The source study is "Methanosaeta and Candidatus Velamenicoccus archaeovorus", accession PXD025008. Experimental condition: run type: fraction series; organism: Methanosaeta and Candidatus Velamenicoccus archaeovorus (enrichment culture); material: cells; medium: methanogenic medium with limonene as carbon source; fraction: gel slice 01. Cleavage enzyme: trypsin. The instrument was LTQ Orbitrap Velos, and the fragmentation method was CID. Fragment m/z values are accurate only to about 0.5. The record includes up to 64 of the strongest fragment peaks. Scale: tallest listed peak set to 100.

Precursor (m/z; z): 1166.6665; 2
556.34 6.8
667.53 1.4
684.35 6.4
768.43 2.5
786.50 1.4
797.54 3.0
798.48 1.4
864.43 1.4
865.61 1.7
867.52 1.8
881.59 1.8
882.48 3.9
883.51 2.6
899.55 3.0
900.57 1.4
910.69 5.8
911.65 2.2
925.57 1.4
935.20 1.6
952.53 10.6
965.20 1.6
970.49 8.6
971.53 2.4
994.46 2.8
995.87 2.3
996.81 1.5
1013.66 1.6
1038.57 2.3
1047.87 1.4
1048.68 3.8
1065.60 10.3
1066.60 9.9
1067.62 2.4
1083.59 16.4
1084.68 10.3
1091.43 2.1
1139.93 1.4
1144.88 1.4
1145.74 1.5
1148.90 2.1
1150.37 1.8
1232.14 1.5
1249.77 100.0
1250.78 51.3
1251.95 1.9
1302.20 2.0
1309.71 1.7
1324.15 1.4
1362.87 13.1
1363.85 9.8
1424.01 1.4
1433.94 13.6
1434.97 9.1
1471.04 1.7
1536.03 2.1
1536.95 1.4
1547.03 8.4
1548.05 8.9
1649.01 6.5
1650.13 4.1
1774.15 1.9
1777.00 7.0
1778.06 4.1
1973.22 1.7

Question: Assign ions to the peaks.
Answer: [(556.34, "y5"), (684.35, "y6"), (768.43, "b8-H2O"), (786.50, "b8"), (797.54, "y7"), (798.48, "y7 isotope"), (882.48, "b9-NH3"), (883.51, "b9-NH3 isotope"), (899.55, "b9"), (900.57, "b9 isotope"), (910.69, "y8"), (911.65, "y8 isotope"), (952.53, "b10-H2O"), (970.49, "b10"), (971.53, "b10 isotope"), (1065.60, "b11-H2O"), (1083.59, "b11"), (1084.68, "b11 isotope"), (1249.77, "y11"), (1250.78, "y11 isotope"), (1309.71, "b13"), (1362.87, "y12"), (1363.85, "y12 isotope"), (1433.94, "y13"), (1434.97, "y13 isotope"), (1536.03, "b15"), (1536.95, "b15 isotope"), (1547.03, "y14"), (1548.05, "y14 isotope"), (1649.01, "b16"), (1650.13, "b16 isotope"), (1777.00, "b17"), (1778.06, "b17 isotope"), (1973.22, "b19")]

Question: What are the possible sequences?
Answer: SEAASLNIIAIPEILIQPVGQR (99%)

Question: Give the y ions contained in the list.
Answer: y5, y6, y7, y8, y11, y12, y13 and y14.